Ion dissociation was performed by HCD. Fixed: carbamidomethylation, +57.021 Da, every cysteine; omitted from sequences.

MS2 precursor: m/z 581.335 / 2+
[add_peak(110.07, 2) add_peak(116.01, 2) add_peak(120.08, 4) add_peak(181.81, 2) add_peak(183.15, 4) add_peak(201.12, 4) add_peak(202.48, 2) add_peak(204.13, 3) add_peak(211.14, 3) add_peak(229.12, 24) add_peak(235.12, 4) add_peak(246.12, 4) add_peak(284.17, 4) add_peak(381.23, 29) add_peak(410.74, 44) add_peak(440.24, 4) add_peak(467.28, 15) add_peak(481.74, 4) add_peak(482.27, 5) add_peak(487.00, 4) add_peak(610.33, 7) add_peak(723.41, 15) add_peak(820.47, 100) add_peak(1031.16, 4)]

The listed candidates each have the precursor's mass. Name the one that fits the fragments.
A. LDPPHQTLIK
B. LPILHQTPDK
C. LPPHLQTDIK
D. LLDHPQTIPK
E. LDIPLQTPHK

E fits best. Looking at matched b and y ions, we get 2 for A, 1 for B, 1 for C, 2 for D and 9 for E.

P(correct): 99%
Explained peaks: 820.47 (y7), 410.74 (y7++), 381.23 (y3), 229.12 (b2), 467.28 (y8++), 723.41 (y6), 610.33 (y5), 482.27 (y4), 201.12 (a2), 183.15 (int IP-CO), 284.17 (y2), 235.12 (int PH), 211.14 (int IP), 110.07 (Imm-H)